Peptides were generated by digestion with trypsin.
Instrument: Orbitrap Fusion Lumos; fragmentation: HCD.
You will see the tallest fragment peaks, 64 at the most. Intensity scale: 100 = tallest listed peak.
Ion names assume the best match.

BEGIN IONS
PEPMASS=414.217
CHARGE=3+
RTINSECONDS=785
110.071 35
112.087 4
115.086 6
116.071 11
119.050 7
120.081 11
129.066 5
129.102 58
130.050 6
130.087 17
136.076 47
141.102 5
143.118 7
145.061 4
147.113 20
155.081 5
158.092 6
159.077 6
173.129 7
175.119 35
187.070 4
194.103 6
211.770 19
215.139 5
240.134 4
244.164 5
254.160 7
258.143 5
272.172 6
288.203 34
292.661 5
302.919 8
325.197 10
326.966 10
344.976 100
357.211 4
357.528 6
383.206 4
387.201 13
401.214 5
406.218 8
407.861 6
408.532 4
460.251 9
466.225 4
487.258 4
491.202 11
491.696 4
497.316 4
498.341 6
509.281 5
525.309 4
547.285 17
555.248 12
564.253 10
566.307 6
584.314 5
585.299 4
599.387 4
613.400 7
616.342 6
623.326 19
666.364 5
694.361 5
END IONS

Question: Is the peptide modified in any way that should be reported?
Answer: No reportable modification.

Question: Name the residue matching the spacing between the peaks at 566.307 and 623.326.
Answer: Observed difference: 57.019. Matching residue: glycine (G). Residue mass: 57.021.

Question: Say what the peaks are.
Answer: 175.12 y1 | 288.20 y2 | 460.25 y4 | 547.29 y5 | 254.16 b2 | 325.20 b3 | 509.28 b5 | 566.31 b6 | 623.33 b7 | 694.36 b8 | 158.09 y1-NH3 | 666.36 a8 | 112.09 immonium R-NH3

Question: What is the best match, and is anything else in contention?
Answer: RPAPSGGASGDLR [0.99]